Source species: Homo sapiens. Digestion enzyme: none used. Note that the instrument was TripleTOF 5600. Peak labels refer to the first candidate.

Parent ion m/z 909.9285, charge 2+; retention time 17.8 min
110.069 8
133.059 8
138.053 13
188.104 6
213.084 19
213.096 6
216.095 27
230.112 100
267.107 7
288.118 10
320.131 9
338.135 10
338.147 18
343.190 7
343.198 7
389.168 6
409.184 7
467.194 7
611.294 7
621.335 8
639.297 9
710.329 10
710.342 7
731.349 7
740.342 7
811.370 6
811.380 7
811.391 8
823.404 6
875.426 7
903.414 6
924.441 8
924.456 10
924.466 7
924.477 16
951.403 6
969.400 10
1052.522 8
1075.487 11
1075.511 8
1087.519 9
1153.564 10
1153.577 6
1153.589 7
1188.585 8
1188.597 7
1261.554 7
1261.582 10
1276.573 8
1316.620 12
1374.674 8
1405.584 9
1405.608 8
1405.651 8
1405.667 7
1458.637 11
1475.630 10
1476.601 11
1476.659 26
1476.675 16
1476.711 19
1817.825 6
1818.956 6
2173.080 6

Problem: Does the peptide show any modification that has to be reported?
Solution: No, none.

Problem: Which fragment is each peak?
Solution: H immonium at 110.069, y1 at 133.059, a2 at 188.104, y2-NH3 at 213.084, b2 at 216.095, y2 at 230.112, TGE internal at 288.118, AHE-H2O internal at 320.131, AHE internal at 338.147, y3 at 343.198, TGET internal at 389.168, AHEA internal at 409.184, YTCV internal at 467.194, b9-H2O at 951.403, b9 at 969.400, y10 at 1052.522, y11 at 1153.564, b12 at 1276.573, y12 at 1316.620, b13 at 1405.608, b14-H2O at 1458.637, b14 at 1476.659

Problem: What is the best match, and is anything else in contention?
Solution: NTGETYTCVVAHEALPN
Est. probability: 0.99

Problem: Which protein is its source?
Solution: Immunoglobulin heavy constant mu (IGHM, P01871), residues 406 to 422.

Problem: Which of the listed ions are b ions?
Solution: b2, b9, b12, b13 and b14.

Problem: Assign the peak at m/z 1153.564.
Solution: The signal at m/z 1153.564 corresponds to y11, namely the last 11 residues (TCVVAHEALPN), charge 1+.

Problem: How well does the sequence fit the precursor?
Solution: The calculated m/z is 909.9200, so the error is +9.4 ppm.